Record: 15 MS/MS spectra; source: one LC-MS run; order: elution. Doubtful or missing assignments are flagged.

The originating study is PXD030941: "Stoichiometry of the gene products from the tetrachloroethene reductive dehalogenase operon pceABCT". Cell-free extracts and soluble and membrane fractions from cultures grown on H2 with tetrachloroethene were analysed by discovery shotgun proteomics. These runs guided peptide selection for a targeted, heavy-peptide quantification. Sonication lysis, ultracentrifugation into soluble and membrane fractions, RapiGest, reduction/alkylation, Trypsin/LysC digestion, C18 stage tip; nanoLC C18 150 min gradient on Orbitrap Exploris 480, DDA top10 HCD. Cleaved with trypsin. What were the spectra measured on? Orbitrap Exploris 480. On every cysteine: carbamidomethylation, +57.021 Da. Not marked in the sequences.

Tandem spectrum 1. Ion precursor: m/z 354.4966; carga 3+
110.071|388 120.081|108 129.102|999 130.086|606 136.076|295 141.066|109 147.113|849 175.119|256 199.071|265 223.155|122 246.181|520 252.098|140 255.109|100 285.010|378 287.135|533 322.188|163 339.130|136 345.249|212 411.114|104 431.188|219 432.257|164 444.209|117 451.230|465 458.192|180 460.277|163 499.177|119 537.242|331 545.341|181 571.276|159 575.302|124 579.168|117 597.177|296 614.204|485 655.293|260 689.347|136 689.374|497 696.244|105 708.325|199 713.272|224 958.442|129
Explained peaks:
H immonium 110.071
y1 175.119
y2 322.188
F immonium 120.081
Candidate: RHEDSDFR
Posterior probability: 25%
Other possibilities: something else - 75%

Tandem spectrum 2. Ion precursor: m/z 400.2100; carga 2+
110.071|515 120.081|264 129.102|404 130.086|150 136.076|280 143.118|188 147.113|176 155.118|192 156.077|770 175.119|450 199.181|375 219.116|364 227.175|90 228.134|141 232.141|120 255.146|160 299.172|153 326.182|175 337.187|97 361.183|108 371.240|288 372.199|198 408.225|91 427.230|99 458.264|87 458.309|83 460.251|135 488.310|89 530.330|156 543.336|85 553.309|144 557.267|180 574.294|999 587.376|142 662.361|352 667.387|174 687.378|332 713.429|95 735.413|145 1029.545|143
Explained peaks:
y1 156.077
H immonium 110.071
a2 219.116
y3 326.182
y2 255.146
int. NIA 299.172
y5 553.309
Candidate: M[+15.9949]VNIAVH
Posterior probability: 98%
Other possibilities: n/a
Modified residues: oxidation on M1
Elemental formula: C34H58N10O10S
Theoretical neutral mass: 798.4058 Da
Precursor error: -0.5 ppm
Backbone bonds with an ion: 4 of 6
Order taken from the database: M1-V2, N3-I4

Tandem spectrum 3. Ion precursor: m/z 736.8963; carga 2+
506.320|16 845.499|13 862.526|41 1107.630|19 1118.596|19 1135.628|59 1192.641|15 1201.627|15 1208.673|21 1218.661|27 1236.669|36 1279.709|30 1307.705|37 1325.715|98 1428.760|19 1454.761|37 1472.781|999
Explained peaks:
precursor 1472.781
b10 1135.628
b7 862.526
b12 1307.705
b11 1236.669
a12 1279.709
b11-H2O 1218.661
a11 1208.673
b10-NH3 1118.596
a10 1107.630
b4-NH3 506.320
b7-NH3 845.499
Candidate: RRPIPIEGSETAF
Posterior probability: 90%
Other possibilities: n/a
Modified residues: none
Elemental formula: C65H105N19O20
Theoretical neutral mass: 1471.7783 Da
Precursor error: -0.2 ppm
Backbone bonds with an ion: 4 of 12
Order taken from the database: R1-E7, G8-E10

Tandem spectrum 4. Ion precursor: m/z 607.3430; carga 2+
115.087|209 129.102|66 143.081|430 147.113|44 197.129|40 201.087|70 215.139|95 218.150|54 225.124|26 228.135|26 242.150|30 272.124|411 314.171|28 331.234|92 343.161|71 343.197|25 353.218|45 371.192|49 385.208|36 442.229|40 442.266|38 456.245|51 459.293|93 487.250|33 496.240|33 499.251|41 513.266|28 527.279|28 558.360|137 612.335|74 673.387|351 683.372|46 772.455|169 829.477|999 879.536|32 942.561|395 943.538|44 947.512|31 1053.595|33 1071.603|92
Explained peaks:
y8 829.477
b2 143.081
b3 272.124
y9 942.561
y6 673.387
a2 115.087
y7 772.455
y5 558.360
y4 459.293
y3 331.234
y10 1071.603
int. DVQ 343.161
int. AE 201.087
y1-H2O 129.102
y2 218.150
int. DVQL 456.245
int. AELG 371.192
y1 147.113
b5 442.229
y4-NH3 442.266
b4 385.208
y10-H2O 1053.595
int. QL 242.150
int. AEL 314.171
int. VQ 228.135
Candidate: AAELGVDVQLAK
Posterior probability: 99%
Other possibilities: n/a
Modified residues: none
Elemental formula: C53H92N14O18
Theoretical neutral mass: 1212.6714 Da
Precursor error: +0.0 ppm
Backbone bonds with an ion: 10 of 11
Order taken from the database: none

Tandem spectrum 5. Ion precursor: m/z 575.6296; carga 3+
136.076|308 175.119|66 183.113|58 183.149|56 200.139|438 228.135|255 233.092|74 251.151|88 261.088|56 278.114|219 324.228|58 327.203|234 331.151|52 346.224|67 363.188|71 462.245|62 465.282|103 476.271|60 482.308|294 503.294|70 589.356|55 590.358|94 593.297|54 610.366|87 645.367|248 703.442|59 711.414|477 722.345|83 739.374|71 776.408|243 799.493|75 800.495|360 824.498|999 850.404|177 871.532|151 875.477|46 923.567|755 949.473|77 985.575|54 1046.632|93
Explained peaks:
y6 645.367
y7 776.408
b8 850.404
b7 722.345
b9 949.473
y4 503.294
y1 175.119
y8 875.477
Candidate: GIHGLDEQVMAAVQTR
Posterior probability: 90%
Other possibilities: n/a
Modified residues: none
Elemental formula: C72H121N23O24S
Theoretical neutral mass: 1723.8676 Da
Precursor error: -0.3 ppm
Backbone bonds with an ion: 6 of 15
Order taken from the database: G1-E7, V13-T15

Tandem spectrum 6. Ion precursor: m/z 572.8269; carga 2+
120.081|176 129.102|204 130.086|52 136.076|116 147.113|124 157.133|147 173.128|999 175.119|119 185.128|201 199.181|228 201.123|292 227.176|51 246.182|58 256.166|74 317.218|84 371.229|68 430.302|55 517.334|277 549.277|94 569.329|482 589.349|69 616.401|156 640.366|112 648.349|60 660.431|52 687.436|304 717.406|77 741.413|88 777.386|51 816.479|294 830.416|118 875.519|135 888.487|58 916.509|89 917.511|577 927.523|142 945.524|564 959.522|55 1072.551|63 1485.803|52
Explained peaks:
y5 569.329
y1-H2O 129.102
b2 185.128
F immonium 120.081
a2 157.133
y1 147.113
y6 640.366
y7 741.413
b3 256.166
y8 888.487
y9 959.522
y1-NH3 130.086
Candidate: LAAFTAPPDLK via the M+1 peak
Posterior probability: 99%
Other possibilities: n/a
Modified residues: none
Elemental formula: C54H86N12O15
Theoretical neutral mass: 1142.6336 Da
Backbone bonds with an ion: 6 of 10
Order taken from the database: L1-A2, P7-L10

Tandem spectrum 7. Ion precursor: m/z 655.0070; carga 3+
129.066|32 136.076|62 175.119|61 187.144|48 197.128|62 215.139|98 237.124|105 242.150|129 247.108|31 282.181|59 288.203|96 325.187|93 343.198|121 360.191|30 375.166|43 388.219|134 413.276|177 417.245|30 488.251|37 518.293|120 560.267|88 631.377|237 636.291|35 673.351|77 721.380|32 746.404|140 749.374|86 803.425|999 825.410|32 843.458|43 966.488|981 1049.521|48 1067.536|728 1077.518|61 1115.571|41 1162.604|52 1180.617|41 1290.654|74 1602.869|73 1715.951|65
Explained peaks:
y4 388.219
y6 560.267
b7 749.374
y7 673.351
b14 1290.654
y9 843.458
y13 1115.571
b6 636.291
a7 721.380
Candidate: GHCPIALVGGGTGLIGDPSGK
Posterior probability: 90%
Other possibilities: n/a
Modified residues: only the fixed ones
Elemental formula: C84H139N25O27S
Theoretical neutral mass: 1961.9993 Da
Precursor error: -0.1 ppm
Backbone bonds with an ion: 7 of 20
Order taken from the database: G1-A6, G9-T12, G13-L14, G16-D17, P18-K21

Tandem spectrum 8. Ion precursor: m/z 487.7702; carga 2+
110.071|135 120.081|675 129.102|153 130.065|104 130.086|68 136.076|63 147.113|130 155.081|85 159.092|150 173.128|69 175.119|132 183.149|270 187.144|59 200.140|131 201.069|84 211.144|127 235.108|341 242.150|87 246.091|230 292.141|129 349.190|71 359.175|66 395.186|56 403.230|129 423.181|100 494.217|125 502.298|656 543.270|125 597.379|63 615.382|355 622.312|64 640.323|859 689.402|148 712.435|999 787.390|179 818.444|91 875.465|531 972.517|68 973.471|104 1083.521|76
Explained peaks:
y6 712.435
F immonium 120.081
y4 502.298
y5 615.382
a2 235.108
int. PI-CO 183.149
y1 175.119
y3 403.230
int. PI 211.144
Candidate: DFPIVVER
Posterior probability: 99%
Other possibilities: n/a
Modified residues: none
Elemental formula: C45H71N11O13
Theoretical neutral mass: 973.5233 Da
Precursor error: +2.6 ppm
Backbone bonds with an ion: 5 of 7
Order taken from the database: D1-F2, V6-E7

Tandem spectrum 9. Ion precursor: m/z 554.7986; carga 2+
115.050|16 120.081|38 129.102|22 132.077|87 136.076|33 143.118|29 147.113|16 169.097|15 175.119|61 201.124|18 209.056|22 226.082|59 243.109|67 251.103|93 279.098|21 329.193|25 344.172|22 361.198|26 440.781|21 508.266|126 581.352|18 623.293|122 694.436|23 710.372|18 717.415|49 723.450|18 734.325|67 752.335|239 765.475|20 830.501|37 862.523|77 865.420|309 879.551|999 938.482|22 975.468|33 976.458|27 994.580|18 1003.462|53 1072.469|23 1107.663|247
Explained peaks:
a2 251.103
y7 717.415
y8 830.501
Y immonium 136.076
y1-H2O 129.102
b2 279.098
y2-NH3 201.124
y1 147.113
Candidate: DYLDITAVAK
Posterior probability: 65%
Other possibilities: something else - 35%

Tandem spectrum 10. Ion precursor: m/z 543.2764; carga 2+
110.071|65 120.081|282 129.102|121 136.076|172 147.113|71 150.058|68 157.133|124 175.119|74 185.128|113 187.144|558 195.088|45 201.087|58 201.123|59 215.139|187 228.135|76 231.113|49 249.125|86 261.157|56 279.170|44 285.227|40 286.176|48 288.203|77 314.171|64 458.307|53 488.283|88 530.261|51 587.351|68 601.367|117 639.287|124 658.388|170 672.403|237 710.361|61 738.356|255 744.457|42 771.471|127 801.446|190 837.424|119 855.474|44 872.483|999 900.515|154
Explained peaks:
F immonium 120.081
b7 738.356
b6 639.287
b8 837.424
y2 249.125
y1 150.058
H immonium 110.071
a7 710.361
Candidate: AHPDAFVVVM
Posterior probability: 75%
Other possibilities: something else - 25%

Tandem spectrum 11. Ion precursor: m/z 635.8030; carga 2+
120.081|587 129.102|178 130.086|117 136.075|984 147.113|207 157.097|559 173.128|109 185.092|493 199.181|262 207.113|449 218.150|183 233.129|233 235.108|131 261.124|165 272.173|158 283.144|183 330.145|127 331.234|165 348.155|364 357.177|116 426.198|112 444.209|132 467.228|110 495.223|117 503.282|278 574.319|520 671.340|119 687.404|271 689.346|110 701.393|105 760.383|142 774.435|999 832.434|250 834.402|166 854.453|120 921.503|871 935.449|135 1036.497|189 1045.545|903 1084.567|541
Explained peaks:
Y immonium 136.075
F immonium 120.081
a2 207.113
y1 147.113
y8 1036.497
y1-H2O 129.102
y6 834.402
y7 935.449
b2 235.108
y5 671.340
y1-NH3 130.086
Candidate: SFTTYVDYFK
Posterior probability: 95%
Other possibilities: n/a
Modified residues: none
Elemental formula: C62H83N11O18
Theoretical neutral mass: 1269.5918 Da
Precursor error: -0.2 ppm
Backbone bonds with an ion: 5 of 9
Order taken from the database: S1-F2, V6-F9

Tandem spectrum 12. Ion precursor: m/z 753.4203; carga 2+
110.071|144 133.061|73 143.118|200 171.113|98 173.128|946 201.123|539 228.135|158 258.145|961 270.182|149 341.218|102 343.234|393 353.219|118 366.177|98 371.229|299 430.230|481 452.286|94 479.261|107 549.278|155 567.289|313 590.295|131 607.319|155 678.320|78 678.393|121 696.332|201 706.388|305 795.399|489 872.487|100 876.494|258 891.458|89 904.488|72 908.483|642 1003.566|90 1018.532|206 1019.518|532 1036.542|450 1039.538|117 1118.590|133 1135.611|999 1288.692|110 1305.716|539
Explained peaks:
y10 1135.611
b3 258.145
a2 173.128
y8 908.483
b2 201.123
y12 1305.716
y9-NH3 1019.518
y7 795.399
y4 430.230
y9 1036.542
a4 343.234
y5 567.289
b4 371.229
y9-H2O 1018.532
y6 696.332
int. GI-CO 143.118
y2-H2O 228.135
y5-H2O 549.278
int. VGI 270.182
H immonium 110.071
y10-NH3 1118.590
b13-H2O++ 678.393
b4-H2O 353.219
y12-NH3 1288.692
int. IVEH 479.261
int. IVQ 341.218
int. GI 171.113
int. VEH 366.177
b5-H2O 452.286
y8-NH3 891.458
y6-H2O 678.320
y1 133.061
Candidate: TVGIVQIVEHPSLN
Posterior probability: 99%
Other possibilities: n/a
Modified residues: none
Elemental formula: C67H112N18O21
Theoretical neutral mass: 1504.8249 Da
Precursor error: +0.7 ppm
Backbone bonds with an ion: 10 of 13
Order taken from the database: T1-V2, P11-L13

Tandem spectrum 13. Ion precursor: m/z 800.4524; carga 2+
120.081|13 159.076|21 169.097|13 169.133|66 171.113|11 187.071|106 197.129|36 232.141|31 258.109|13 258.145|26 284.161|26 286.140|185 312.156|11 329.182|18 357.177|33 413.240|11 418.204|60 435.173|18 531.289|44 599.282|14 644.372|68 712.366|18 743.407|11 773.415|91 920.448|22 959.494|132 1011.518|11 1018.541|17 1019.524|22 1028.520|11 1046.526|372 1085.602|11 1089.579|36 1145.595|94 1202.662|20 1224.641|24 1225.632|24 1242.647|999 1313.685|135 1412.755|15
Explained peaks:
y11 1089.579
y12 1202.662
y10 1018.541
Candidate: GGIGLIAGSGLSVEELK
Posterior probability: 60%
Other possibilities: something else - 40%

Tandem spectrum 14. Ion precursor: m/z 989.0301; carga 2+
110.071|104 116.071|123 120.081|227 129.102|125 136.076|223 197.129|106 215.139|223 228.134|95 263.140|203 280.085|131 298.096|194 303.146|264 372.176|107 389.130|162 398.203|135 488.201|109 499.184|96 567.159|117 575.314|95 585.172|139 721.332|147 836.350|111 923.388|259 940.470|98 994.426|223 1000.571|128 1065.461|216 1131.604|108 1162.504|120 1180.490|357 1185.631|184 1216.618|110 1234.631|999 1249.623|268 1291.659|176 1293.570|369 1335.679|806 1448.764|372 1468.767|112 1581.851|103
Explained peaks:
y10 1234.631
y11 1335.679
y12 1448.764
y2-H2O 215.139
Y immonium 136.076
b4-H2O 398.203
b13 1468.767
y10-H2O 1216.618
b14 1581.851
b2 228.134
Candidate: LNSTLITPLDREDIYTL
Posterior probability: 90%
Other possibilities: n/a
Modified residues: none
Elemental formula: C88H145N21O30
Theoretical neutral mass: 1976.0466 Da
Precursor error: -0.5 ppm
Backbone bonds with an ion: 6 of 16
Order taken from the database: L1-N2, S3-L5, P8-D13, Y15-L17

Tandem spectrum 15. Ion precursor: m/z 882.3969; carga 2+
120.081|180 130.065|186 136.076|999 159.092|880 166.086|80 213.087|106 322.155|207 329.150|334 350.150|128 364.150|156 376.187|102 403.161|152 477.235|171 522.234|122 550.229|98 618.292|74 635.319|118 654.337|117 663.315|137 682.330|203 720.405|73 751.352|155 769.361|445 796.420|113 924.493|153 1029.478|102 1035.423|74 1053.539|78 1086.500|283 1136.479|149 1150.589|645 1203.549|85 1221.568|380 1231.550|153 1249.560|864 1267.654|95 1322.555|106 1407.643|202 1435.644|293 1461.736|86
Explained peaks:
Y immonium 136.076
W immonium 159.092
b11 1249.560
b7 769.361
a11 1221.568
y2 329.150
b12 1435.644
b10 1086.500
int. YW-CO 322.155
b6 682.330
a12 1407.643
F immonium 120.081
b7-H2O 751.352
b11-H2O 1231.550
int. YW 350.150
a6 654.337
b9 1029.478
y1 166.086
Candidate: ITGSWHSPYGYWYF
Posterior probability: 99%
Other possibilities: n/a
Modified residues: none
Elemental formula: C89H106N18O21
Theoretical neutral mass: 1762.7780 Da
Precursor error: +0.7 ppm
Backbone bonds with an ion: 7 of 13
Order taken from the database: I1-H6, P8-Y9